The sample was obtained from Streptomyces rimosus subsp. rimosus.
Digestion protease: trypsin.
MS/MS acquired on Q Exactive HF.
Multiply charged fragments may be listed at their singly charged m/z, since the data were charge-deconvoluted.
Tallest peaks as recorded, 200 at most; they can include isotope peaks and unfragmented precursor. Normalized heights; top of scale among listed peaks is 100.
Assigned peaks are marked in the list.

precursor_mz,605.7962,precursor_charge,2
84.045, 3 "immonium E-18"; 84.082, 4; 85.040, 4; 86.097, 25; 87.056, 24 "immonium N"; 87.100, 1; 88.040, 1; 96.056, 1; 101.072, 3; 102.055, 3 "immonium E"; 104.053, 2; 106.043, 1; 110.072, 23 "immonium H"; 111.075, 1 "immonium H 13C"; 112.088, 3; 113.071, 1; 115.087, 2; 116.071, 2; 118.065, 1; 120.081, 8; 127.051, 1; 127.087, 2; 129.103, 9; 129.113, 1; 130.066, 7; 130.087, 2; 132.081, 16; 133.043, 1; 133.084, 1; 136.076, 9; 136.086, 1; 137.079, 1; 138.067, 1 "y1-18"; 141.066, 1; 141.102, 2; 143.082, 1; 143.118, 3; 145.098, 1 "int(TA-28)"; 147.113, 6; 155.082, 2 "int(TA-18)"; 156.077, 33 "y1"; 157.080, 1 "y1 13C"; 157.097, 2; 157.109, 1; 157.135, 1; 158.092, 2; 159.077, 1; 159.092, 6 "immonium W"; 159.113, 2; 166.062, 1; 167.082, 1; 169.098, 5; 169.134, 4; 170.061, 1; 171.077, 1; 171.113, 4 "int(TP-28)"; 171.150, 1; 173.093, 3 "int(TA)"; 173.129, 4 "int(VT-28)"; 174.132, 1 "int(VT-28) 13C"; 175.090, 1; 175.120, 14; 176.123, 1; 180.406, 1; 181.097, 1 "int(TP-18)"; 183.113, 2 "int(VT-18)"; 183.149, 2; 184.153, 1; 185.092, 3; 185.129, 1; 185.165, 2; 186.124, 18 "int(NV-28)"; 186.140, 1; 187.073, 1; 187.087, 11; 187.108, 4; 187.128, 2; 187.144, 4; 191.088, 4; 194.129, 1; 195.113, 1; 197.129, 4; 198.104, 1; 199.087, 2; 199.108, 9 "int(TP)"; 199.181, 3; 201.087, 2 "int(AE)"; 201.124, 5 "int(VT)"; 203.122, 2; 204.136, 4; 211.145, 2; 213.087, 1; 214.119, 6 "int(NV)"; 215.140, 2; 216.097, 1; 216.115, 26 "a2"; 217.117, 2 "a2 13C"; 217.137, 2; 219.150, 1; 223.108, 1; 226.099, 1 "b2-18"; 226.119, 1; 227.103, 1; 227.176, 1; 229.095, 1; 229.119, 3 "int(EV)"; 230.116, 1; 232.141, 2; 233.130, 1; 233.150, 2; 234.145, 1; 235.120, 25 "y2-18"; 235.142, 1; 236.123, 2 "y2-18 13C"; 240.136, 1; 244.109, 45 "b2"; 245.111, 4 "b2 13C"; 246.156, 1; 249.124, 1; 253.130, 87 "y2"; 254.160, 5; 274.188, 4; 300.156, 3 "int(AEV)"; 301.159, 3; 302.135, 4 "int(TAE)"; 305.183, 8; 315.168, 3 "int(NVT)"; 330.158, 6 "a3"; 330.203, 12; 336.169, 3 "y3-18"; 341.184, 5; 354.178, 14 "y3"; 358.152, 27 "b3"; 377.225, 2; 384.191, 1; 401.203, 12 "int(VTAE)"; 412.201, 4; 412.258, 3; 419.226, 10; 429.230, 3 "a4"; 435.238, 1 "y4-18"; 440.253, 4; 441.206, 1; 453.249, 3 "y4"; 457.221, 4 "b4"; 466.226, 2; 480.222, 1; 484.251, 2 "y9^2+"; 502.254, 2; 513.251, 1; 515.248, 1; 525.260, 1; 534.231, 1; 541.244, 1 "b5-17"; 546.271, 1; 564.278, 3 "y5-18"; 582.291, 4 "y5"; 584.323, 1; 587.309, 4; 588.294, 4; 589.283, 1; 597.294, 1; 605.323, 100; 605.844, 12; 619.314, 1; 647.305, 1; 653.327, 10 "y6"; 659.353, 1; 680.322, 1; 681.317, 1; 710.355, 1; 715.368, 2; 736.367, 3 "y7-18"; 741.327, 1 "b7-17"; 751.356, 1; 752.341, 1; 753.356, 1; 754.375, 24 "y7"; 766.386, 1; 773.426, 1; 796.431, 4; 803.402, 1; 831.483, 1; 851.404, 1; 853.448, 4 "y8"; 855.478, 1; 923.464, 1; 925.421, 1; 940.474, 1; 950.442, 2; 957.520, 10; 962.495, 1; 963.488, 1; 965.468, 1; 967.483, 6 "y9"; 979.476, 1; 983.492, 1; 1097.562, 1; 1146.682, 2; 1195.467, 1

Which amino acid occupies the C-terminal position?
That is histidine (H).

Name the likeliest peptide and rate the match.
- GWNVTAEVTPH | very high, 99%